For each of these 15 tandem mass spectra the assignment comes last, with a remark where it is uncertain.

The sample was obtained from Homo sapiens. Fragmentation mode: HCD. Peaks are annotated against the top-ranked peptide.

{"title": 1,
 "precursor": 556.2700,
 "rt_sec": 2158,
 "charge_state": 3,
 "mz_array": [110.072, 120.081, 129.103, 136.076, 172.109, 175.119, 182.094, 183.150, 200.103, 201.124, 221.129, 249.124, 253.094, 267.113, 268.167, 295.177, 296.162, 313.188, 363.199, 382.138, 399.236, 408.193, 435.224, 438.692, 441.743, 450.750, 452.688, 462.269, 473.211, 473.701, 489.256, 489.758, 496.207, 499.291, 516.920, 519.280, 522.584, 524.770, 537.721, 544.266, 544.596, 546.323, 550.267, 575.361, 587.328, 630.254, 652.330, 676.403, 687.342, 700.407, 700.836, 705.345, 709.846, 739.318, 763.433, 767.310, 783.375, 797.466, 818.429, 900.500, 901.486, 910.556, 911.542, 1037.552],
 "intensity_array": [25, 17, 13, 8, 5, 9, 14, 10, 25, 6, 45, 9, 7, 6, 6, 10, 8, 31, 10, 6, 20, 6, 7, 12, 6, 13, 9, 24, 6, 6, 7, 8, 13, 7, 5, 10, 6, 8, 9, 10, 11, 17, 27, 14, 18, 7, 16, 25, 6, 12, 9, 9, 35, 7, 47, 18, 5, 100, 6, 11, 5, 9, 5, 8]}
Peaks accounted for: {"175.12": "y1+ +R", "363.20": "y3+ +ST", "462.27": "y4+ +V", "676.40": "y6+ +TI", "763.43": "y7+ +S", "900.50": "y8+ +H", "450.75": "y8++", "1037.55": "y9+ +H", "519.28": "y9++", "652.33": "y11++ +HE", "435.22": "y11+++", "709.85": "y12++ +D", "783.38": "y13++ +F", "249.12": "b2+ +TF", "630.25": "b5+ +DHE", "767.31": "b6+ +H", "452.69": "b7++ +H", "496.21": "b8++ +S", "441.74": "y8-H2O++", "700.84": "y12-H2O++", "537.72": "b9-H2O++", "221.13": "a2+", "739.32": "a6+", "550.27": "p-H2O+++", "253.09": "internal-DH", "382.14": "internal-DHE", "110.07": "immonium H", "120.08": "immonium F"}
Sequences that fit:
* TFDHEHHSTIVSTR (confidence 99%)
Chemical formula: C71H107N23O24
Explained intensity: 49%
Protein's organism: Homo sapiens
Residues whose order the peaks leave open: H4-E5, T9-I10, S12-T13

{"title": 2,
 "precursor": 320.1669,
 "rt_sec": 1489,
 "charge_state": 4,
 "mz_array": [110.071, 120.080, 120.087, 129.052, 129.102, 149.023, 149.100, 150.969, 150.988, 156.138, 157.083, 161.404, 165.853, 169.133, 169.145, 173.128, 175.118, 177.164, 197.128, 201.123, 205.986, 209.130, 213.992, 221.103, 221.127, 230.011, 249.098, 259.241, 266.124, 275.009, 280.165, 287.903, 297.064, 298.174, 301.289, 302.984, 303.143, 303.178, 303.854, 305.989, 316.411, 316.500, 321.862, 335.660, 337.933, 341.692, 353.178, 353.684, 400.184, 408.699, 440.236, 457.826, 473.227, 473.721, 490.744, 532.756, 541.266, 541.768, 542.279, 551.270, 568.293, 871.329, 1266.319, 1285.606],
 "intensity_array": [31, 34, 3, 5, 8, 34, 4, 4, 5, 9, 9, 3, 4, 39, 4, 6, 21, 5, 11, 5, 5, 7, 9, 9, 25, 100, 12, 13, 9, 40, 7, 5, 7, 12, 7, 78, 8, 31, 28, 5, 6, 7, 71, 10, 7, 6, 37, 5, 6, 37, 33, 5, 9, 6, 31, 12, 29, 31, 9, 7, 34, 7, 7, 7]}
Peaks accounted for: {"175.12": "y1+ +R", "303.18": "y2+ +Q", "440.24": "y3+ +H", "568.29": "y4+ +Q", "353.18": "y5++ +H", "490.74": "y7++ +FQ", "541.27": "y8++ +T", "197.13": "b2+ +PV", "298.17": "b3+ +T", "551.27": "y4-NH3+", "408.70": "y6-NH3++", "532.76": "y8-NH3++", "280.17": "b3-H2O+", "169.13": "a2+", "110.07": "immonium H", "120.08": "immonium F", "541.77": "y8++ isotope"}
Sequences that fit:
* PVTFQHQHQR (confidence 99%)
Chemical formula: C56H84N20O15
Explained intensity: 40%
Protein's organism: Homo sapiens
Residues whose order the peaks leave open: P1-V2, F4-Q5

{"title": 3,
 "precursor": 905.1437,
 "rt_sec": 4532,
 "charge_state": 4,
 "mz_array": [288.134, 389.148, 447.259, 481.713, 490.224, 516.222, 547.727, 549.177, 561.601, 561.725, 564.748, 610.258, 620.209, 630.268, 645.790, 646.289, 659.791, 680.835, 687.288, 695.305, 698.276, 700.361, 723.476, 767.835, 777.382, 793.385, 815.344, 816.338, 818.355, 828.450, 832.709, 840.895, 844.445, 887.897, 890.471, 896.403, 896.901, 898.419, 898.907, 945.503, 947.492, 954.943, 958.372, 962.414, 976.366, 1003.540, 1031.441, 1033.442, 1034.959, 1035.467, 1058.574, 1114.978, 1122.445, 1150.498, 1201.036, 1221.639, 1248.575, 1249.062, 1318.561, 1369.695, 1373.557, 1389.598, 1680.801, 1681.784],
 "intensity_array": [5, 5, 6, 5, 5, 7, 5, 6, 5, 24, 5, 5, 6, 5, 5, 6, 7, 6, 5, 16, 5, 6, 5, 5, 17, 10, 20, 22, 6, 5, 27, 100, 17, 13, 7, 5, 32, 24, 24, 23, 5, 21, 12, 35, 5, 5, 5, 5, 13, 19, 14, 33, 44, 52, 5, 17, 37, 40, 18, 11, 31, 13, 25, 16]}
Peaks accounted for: {"1680.80": "y15+", "840.90": "y15++", "898.42": "y16++ +D", "954.94": "y17++ +L", "1034.96": "y18++ +C[Carbamidomethyl]", "1114.98": "y19++ +C[Carbamidomethyl]", "1150.50": "y20++ +A", "1248.58": "y22++ +PV", "832.71": "y22+++", "630.27": "b5+", "687.29": "b6+ +G", "815.34": "b7+ +Q", "962.41": "b8+ +F", "481.71": "b8++", "1122.45": "b9+ +C[Carbamidomethyl]", "561.73": "b9++", "610.26": "b10++ +P", "1318.56": "b11+ +V", "659.79": "b11++", "1389.60": "b12+ +A", "695.31": "b12++", "389.15": "internal-C[Carbamidomethyl]LD", "549.18": "internal-C[Carbamidomethyl]C[Carbamidomethyl]LD", "1035.47": "y18++ isotope"}
Sequences that fit:
* TRC[Carbamidomethyl]PDGQFC[Carbamidomethyl]PVAC[Carbamidomethyl]C[Carbamidomethyl]LDPGGASYSC[Carbamidomethyl]C[Carbamidomethyl]RPLLDK (confidence 90%)
Chemical formula: C148H233N45O49S6
Explained intensity: 56%
Protein's organism: Homo sapiens
Residues whose order the peaks leave open: T1-D5, P17-K31

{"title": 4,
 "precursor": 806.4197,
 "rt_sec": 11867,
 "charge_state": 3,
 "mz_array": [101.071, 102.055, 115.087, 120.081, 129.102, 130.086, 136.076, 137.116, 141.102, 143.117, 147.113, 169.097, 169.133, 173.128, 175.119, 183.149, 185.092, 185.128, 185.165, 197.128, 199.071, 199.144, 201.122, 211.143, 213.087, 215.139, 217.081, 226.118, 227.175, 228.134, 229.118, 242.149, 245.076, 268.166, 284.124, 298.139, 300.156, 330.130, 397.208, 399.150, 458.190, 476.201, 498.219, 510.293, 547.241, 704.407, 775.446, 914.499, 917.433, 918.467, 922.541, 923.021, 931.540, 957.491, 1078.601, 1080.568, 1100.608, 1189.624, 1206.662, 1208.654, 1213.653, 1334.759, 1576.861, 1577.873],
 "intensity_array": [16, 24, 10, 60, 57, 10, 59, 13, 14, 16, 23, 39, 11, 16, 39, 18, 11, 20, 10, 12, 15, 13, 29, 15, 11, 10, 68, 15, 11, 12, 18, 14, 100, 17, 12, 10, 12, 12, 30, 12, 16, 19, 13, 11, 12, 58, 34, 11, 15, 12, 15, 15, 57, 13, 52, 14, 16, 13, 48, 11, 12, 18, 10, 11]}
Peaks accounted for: {"175.12": "y1+ +R", "704.41": "y6+", "775.45": "y7+ +A", "931.54": "y9+ +GV", "1078.60": "y10+ +F", "1206.66": "y11+ +Q", "1334.76": "y12+ +K", "1576.86": "y14+ +EL", "245.08": "b2+ +DE", "914.50": "y9-NH3+", "1189.62": "y11-NH3+", "217.08": "a2+", "141.10": "internal-PA-CO", "169.10": "internal-PA", "185.09": "internal-DP-CO", "185.13": "internal-IA", "197.13": "internal-TI-H2O", "201.12": "internal-EV-CO", "213.09": "internal-DP", "215.14": "internal-TI", "228.13": "internal-GVA", "229.12": "internal-EV", "268.17": "internal-PAV", "284.12": "internal-DPA", "300.16": "internal-AVE", "330.13": "internal-VDD", "397.21": "internal-PAVE", "399.15": "internal-DDPA", "510.29": "internal-PAVEL", "101.07": "immonium Q", "102.06": "immonium E", "120.08": "immonium F", "1577.87": "y14+ isotope"}
Sequences that fit:
* DEVDDPAVELKQFGVAPFTIAR (confidence 90%)
Chemical formula: C109H169N27O35
Explained intensity: 63%
Protein's organism: Homo sapiens
Residues whose order the peaks leave open: D1-E2, V3-V8, E9-L10, G14-V15, P17-A21

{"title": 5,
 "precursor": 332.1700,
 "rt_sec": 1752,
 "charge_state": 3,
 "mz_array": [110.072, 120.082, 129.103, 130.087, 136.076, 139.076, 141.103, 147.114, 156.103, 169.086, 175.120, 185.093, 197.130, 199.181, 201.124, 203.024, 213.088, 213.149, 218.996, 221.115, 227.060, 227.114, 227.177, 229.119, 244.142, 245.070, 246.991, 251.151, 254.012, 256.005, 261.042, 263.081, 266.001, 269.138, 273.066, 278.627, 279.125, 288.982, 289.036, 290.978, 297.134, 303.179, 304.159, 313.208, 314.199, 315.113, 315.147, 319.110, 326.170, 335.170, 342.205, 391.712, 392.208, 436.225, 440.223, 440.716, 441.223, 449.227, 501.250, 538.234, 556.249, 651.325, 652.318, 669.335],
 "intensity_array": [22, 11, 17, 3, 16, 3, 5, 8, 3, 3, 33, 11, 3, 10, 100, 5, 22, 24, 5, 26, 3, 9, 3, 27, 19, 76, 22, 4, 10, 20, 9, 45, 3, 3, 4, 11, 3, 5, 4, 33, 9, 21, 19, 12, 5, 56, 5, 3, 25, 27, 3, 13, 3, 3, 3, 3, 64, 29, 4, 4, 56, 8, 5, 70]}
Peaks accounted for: {"175.12": "y1+ +R", "304.16": "y2+ +E", "441.22": "y3+ +H", "221.12": "y3++", "556.25": "y4+ +D", "278.63": "y4++", "669.34": "y5+ +L", "335.17": "y5++", "391.71": "y6++ +I", "449.23": "y7++ +D", "213.09": "b2+ +PD", "326.17": "b3+ +I", "538.23": "y4-H2O+", "651.33": "y5-H2O+", "440.22": "y7-H2O++", "440.72": "y7-NH3++", "185.09": "a2+", "199.18": "internal-IL-CO", "201.12": "internal-DI-CO", "227.18": "internal-IL", "229.12": "internal-DI", "342.21": "internal-DIL", "110.07": "immonium H"}
Sequences that fit:
* PDILDHER (confidence 99%)
Chemical formula: C42H67N13O15
Explained intensity: 54%
Protein's organism: Homo sapiens
Residues whose order the peaks leave open: none

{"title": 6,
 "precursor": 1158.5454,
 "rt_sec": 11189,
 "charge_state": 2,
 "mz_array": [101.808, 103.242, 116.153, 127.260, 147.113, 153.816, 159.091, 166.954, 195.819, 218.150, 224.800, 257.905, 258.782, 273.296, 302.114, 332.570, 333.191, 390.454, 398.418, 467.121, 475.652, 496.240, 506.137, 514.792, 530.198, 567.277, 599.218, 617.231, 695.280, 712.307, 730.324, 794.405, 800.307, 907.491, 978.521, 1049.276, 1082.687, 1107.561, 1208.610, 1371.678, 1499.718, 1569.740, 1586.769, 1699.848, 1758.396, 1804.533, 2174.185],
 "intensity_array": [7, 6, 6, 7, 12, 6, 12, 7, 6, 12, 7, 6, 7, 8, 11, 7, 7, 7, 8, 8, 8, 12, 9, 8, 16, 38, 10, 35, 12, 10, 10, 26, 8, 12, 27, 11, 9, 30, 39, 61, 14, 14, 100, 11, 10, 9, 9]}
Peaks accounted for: {"147.11": "y1+ +K", "218.15": "y2+ +A", "496.24": "y4+ +DY", "567.28": "y5+ +A", "794.41": "y7+ +NI", "907.49": "y8+ +L", "978.52": "y9+ +A", "1107.56": "y10+ +E", "1208.61": "y11+ +T", "1371.68": "y12+ +Y", "1586.77": "y14+ +SQ", "1699.85": "y15+ +I", "302.11": "b2+ +DW", "530.20": "b4+ +NN", "617.23": "b5+ +S", "1569.74": "y14-NH3+", "599.22": "b5-H2O+", "712.31": "b6-H2O+", "159.09": "immonium W"}
Sequences that fit:
* DWNNSISQYTEALNIADYAK (confidence 99%)
Chemical formula: C102H150N26O36
Explained intensity: 68%
Protein's organism: Homo sapiens
Residues whose order the peaks leave open: D1-W2, S7-Q8, N14-I15, D17-Y18

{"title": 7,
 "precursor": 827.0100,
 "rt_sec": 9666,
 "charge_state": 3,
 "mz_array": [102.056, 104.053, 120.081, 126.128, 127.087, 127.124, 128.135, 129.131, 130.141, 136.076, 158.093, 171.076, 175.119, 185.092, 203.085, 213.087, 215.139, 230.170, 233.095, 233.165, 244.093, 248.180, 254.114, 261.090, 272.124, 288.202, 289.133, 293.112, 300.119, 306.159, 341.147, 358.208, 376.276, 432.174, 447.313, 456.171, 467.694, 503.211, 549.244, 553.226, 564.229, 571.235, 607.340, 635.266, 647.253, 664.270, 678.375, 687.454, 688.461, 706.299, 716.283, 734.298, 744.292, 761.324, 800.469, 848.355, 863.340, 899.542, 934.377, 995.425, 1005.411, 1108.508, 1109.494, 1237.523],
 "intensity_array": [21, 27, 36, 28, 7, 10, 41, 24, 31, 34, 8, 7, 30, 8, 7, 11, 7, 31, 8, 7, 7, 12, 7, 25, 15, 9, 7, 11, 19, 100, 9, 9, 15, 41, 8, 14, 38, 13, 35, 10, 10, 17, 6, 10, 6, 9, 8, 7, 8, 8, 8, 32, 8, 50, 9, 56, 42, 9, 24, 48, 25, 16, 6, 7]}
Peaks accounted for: {"175.12": "y1+ +R", "306.16": "y2+ +M", "549.24": "y4+ +QD", "664.27": "y5+ +D", "761.32": "y6+ +P", "848.36": "y7+ +S", "995.43": "y8+ +F", "1108.51": "y9+ +L", "158.09": "y1-NH3+", "289.13": "y2-NH3+", "744.29": "y6-NH3+", "261.09": "a2+", "185.09": "internal-PS", "213.09": "internal-PD", "244.09": "internal-DQ", "254.11": "internal-PSS-H2O", "272.12": "internal-PSS", "293.11": "internal-YE", "300.12": "internal-SPD", "341.15": "internal-PDQ", "456.17": "internal-PDQD", "564.23": "internal-PSSYE", "635.27": "internal-PSSYEA", "102.06": "immonium E", "104.05": "immonium M", "120.08": "immonium F", "136.08": "immonium Y"}
Sequences that fit:
* [Acetyl]-MDTPSSYEAAM[Oxidation]ELFSPDQDMR (confidence 65%)
* [Acetyl]-M[Oxidation]DTPSSYEAAMELFSPDQDMR (confidence 20%)
Too few site-determining ions to place the modification firmly.
Protein's organism: Homo sapiens

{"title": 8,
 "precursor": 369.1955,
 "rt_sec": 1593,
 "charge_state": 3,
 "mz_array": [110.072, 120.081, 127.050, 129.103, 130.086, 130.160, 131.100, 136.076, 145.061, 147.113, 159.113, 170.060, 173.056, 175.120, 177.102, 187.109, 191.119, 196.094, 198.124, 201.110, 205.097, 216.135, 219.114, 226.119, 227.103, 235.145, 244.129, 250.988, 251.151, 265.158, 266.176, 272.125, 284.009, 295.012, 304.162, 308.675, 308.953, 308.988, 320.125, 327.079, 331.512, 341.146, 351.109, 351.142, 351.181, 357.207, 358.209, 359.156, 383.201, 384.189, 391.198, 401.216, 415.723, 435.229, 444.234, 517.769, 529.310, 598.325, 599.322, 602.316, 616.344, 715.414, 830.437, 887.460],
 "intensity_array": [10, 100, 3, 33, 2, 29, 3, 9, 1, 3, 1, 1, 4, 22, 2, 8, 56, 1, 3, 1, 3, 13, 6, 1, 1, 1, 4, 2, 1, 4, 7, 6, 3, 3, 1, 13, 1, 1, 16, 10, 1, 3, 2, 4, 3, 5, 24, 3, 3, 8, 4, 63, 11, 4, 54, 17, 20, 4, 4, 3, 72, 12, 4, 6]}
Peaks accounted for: {"175.12": "y1+ +R", "304.16": "y2+ +E", "401.22": "y3+ +P", "201.11": "y3++", "529.31": "y4+ +K", "265.16": "y4++", "616.34": "y5+ +S", "308.68": "y5++", "715.41": "y6+ +V", "358.21": "y6++", "830.44": "y7+ +D", "415.72": "y7++", "887.46": "y8+ +G", "444.23": "y8++", "517.77": "y9++ +F", "219.11": "b2+ +AF", "383.20": "y3-H2O+", "384.19": "y3-NH3+", "599.32": "y5-NH3+", "435.23": "y8-H2O++", "191.12": "a2+", "145.06": "internal-GD-CO", "159.11": "internal-VS-CO", "173.06": "internal-GD", "177.10": "internal-FG-CO", "187.11": "internal-VS", "198.12": "internal-SK-H2O", "205.10": "internal-FG", "216.14": "internal-SK", "227.10": "internal-PE", "272.13": "internal-GDV", "320.13": "internal-FGD", "359.16": "internal-GDVS", "120.08": "immonium F"}
Sequences that fit:
* AFGDVSKPER (confidence 99%)
Chemical formula: C48H76N14O16
Explained intensity: 78%
Protein's organism: Homo sapiens
Residues whose order the peaks leave open: none

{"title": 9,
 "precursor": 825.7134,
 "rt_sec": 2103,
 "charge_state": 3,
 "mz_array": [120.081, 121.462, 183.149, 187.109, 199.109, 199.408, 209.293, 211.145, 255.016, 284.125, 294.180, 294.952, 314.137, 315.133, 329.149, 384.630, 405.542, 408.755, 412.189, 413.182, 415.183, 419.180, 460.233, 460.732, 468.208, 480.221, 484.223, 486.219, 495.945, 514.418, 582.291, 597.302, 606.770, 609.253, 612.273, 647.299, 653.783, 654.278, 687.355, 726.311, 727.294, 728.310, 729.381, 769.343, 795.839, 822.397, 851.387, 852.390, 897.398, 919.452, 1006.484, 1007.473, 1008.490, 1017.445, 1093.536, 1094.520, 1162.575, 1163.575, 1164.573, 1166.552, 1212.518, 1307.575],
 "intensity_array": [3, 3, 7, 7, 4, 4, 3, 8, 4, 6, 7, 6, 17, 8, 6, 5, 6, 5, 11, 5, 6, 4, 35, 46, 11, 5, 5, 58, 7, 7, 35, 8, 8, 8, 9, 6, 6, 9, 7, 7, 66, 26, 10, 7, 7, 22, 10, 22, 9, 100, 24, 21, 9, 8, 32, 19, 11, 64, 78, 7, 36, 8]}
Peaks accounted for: {"822.40": "y7+", "919.45": "y8+ +P", "460.23": "y8++", "1006.48": "y9+ +S", "1093.54": "y10+ +S", "1164.57": "y11+ +A", "199.11": "b2+ +PT", "314.14": "b3+ +D", "415.18": "b4+ +T", "486.22": "b5+ +A", "769.34": "b8+ +PGE", "897.40": "b9+ +Q", "1212.52": "b12+ +AQ[Deamidated]D", "468.21": "b5-H2O+", "284.13": "internal-PGE", "315.13": "internal-GEQ", "329.15": "internal-EQA", "120.08": "immonium F"}
Sequences that fit:
* PTDTAPGEQAQ[Deamidated]DVASSPPESSFQK (confidence 95%)
Chemical formula: C104H159N27O43
Explained intensity: 46%
Protein's organism: Homo sapiens
Residues whose order the peaks leave open: P1-T2, P6-E8, A10-D12, P18-K24

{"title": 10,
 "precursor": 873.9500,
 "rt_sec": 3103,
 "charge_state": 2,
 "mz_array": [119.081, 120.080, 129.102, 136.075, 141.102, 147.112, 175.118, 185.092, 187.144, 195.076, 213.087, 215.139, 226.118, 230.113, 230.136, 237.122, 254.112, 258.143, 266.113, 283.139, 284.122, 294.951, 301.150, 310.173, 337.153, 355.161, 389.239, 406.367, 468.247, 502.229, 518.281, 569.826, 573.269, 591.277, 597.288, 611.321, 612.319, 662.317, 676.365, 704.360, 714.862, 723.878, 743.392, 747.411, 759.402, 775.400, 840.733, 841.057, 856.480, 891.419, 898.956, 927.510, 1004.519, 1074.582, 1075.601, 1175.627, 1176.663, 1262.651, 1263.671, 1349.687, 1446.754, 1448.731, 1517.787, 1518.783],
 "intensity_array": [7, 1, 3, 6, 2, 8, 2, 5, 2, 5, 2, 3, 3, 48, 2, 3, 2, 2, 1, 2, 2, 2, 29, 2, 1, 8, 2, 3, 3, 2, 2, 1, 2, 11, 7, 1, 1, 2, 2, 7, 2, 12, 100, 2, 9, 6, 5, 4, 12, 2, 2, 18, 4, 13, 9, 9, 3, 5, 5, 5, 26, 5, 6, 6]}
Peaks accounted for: {"147.11": "y1+ +K", "389.24": "y3+ +LE", "518.28": "y4+ +E", "743.39": "y6+ +PQ", "856.48": "y7+ +I", "927.51": "y8+ +A", "1074.58": "y9+ +F", "1175.63": "y10+ +T", "1262.65": "y11+ +S", "1349.69": "y12+ +S", "1446.75": "y13+ +P", "723.88": "y13++", "1517.79": "y14+ +A", "759.40": "y14++", "230.11": "b2+ +TQ", "301.15": "b3+ +A", "891.42": "b9+", "1004.52": "b10+ +I", "129.10": "y1-H2O+", "258.14": "y2-H2O+", "714.86": "y13-H2O++", "213.09": "b2-NH3+", "283.14": "b3-H2O+", "284.12": "b3-NH3+", "185.09": "internal-PS", "226.12": "internal-PQ", "337.15": "internal-PQE-H2O", "355.16": "internal-PQE", "468.25": "internal-IPQE", "591.28": "internal-PSSTFA", "597.29": "internal-PQELE", "120.08": "immonium F", "1518.78": "y14+ isotope"}
Sequences that fit:
* TQAPSSTFAIPQELEK (confidence 99%)
Chemical formula: C77H123N19O27
Explained intensity: 78%
Protein's organism: Homo sapiens
Residues whose order the peaks leave open: T1-Q2, P11-Q12, L14-E15

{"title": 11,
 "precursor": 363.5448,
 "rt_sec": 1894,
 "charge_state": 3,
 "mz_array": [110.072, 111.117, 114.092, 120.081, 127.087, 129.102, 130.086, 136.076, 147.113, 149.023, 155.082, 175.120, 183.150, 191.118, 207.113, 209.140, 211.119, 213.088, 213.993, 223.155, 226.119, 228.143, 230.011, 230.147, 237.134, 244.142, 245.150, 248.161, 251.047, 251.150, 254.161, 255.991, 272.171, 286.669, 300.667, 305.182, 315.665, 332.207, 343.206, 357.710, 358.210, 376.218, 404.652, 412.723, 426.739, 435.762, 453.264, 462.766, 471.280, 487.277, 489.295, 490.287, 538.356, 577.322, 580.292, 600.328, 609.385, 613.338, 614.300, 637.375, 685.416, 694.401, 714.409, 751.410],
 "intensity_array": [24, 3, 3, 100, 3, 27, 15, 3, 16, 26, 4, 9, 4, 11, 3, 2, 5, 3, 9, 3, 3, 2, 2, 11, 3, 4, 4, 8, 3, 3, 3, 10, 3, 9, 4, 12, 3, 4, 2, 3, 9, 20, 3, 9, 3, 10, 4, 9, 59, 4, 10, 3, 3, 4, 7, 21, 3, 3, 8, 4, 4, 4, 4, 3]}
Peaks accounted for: {"147.11": "y1+ +K", "248.16": "y2+ +T", "305.18": "y3+ +G", "376.22": "y4+ +A", "714.41": "y7+ +PQI", "357.71": "y7++", "435.76": "y8++ +R", "471.28": "y9++ +A", "600.33": "b5+", "300.67": "b5++", "129.10": "y1-H2O+", "130.09": "y1-NH3+", "230.15": "y2-H2O+", "358.21": "y4-H2O+", "462.77": "y9-NH3++", "412.72": "b8-NH3++", "191.12": "a2+", "226.12": "internal-PQ", "254.16": "internal-RP", "120.08": "immonium F"}
Sequences that fit:
* FARPQIAGTK (confidence 99%)
Chemical formula: C49H81N15O13
Explained intensity: 61%
Protein's organism: Homo sapiens
Residues whose order the peaks leave open: P4-Q5

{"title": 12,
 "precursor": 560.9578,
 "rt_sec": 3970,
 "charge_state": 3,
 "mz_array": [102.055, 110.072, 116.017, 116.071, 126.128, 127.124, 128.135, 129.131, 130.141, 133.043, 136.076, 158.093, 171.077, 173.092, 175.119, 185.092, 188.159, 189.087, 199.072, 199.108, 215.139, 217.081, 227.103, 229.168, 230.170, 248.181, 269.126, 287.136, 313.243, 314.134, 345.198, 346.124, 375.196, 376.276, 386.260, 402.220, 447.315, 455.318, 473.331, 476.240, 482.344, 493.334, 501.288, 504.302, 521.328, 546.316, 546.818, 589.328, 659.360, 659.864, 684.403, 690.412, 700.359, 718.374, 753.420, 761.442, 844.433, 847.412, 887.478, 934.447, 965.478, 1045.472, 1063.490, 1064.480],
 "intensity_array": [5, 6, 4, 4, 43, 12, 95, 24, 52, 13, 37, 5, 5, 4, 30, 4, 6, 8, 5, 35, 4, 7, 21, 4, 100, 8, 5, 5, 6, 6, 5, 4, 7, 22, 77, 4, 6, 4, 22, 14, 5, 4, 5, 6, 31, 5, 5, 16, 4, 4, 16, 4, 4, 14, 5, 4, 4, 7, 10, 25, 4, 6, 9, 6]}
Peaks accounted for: {"175.12": "y1+ +R", "375.20": "y3+ +AE", "476.24": "y4+ +T", "589.33": "y5+ +L", "718.37": "y6+ +E", "847.41": "y7+ +E", "934.45": "y8+ +S", "1063.49": "y9+ +E", "158.09": "y1-NH3+", "287.14": "y2-NH3+", "700.36": "y6-H2O+", "1045.47": "y9-H2O+", "102.06": "immonium E", "136.08": "immonium Y"}
Sequences that fit:
* TKYKPESEELTAER (confidence 90%)
Chemical formula: C72H117N19O27
Explained intensity: 20%
Protein's organism: Homo sapiens
Residues whose order the peaks leave open: T1-P5, A12-E13

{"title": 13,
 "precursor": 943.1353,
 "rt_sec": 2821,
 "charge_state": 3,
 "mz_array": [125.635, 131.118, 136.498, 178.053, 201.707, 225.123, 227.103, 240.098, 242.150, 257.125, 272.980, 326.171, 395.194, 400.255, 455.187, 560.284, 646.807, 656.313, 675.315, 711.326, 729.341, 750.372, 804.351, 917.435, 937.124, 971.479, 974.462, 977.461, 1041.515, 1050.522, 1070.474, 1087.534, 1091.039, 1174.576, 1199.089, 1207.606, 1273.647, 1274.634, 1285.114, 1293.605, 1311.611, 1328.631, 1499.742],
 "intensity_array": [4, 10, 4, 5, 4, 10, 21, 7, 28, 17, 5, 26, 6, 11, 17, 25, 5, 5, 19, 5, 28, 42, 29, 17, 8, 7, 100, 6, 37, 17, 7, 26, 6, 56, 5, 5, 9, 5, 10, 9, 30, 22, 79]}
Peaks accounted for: {"400.26": "y4+", "560.28": "y5+ +C[Carbamidomethyl]", "675.32": "y6+ +D", "804.35": "y7+ +E", "917.44": "y8+ +L", "974.46": "y9+ +G", "1087.53": "y10+ +L", "1174.58": "y11+ +S", "1273.65": "y12+ +V", "1499.74": "y14+ +PE", "750.37": "y14++", "227.10": "internal-PE", "242.15": "internal-LQ", "326.17": "internal-PEV"}
Sequences that fit:
* AGSGAKLQGDSEVKPEVSLGLEDC[Carbamidomethyl]PGVK (confidence 90%)
Chemical formula: C119H199N33O44S
Explained intensity: 61%
Protein's organism: Homo sapiens
Residues whose order the peaks leave open: A1-K14, P15-E16, P25-K28

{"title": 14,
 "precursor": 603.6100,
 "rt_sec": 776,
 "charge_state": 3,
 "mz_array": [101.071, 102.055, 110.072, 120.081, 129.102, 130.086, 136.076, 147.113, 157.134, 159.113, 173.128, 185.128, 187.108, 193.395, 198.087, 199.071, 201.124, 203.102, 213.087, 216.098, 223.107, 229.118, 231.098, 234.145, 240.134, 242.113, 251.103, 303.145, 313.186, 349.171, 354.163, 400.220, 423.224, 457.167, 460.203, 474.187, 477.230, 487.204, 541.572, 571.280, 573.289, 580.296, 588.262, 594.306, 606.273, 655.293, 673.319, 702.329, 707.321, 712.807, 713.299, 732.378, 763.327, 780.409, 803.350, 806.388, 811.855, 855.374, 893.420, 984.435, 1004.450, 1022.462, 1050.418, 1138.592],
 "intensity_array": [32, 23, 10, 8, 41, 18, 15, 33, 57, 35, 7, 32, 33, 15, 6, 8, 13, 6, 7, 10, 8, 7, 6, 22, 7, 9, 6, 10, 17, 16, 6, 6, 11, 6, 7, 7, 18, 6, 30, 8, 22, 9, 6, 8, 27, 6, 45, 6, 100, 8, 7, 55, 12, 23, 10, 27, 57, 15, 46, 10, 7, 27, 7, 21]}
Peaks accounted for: {"147.11": "y1+ +K", "234.15": "y2+ +S", "349.17": "y3+ +D", "477.23": "y4+ +Q", "606.27": "y5+ +E", "707.32": "y6+ +T", "354.16": "y6++", "806.39": "y7+ +V", "893.42": "y8+ +S", "1022.46": "y9+ +E", "185.13": "b2+ +AL", "313.19": "b3+ +Q", "400.22": "b4+ +S", "571.28": "b6+ +GN", "129.10": "y1-H2O+", "130.09": "y1-NH3+", "460.20": "y4-NH3+", "588.26": "y5-H2O+", "1004.45": "y9-H2O+", "803.35": "y15-H2O++", "984.44": "b10-H2O+", "157.13": "a2+", "159.11": "internal-SV-CO", "173.13": "internal-VT-CO", "187.11": "internal-SV", "198.09": "internal-QS-H2O", "201.12": "internal-VT", "203.10": "internal-TE-CO", "213.09": "internal-TE-H2O", "216.10": "internal-QS", "231.10": "internal-TE", "101.07": "immonium Q", "102.06": "immonium E"}
Sequences that fit:
* ALQSGNSQESVTEQDSK with an M+1 precursor (confidence 50%)
* ALQSGNSQ[Deamidated]ESVTEQDSK (confidence 25%)
* ALQSGN[Deamidated]SQESVTEQDSK (confidence 15%)

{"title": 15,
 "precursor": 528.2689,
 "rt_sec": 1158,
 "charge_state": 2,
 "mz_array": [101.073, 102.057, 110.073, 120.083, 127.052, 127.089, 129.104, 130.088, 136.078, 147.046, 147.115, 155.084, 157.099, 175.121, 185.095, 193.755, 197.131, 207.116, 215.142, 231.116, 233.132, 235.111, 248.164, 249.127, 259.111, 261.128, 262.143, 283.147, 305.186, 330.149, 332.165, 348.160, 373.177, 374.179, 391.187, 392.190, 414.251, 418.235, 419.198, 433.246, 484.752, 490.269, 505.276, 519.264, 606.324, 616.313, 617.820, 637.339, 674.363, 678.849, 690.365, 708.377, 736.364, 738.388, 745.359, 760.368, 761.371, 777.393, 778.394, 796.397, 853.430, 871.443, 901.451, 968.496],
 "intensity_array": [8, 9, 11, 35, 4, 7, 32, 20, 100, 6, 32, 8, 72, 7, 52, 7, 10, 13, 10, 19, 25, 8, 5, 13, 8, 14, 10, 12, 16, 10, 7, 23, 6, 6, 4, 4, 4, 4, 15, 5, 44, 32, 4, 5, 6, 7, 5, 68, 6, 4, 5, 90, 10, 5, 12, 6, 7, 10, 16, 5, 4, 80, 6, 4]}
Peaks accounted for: {"147.12": "y1+ +K", "391.19": "y3+ +DE", "130.09": "y1-NH3+", "373.18": "y3-H2O+", "519.26": "p-H2O++", "120.08": "immonium F", "136.08": "immonium Y"}
Sequences that fit:
* ALYAFVDEK (confidence 40%)
* other (confidence 60%)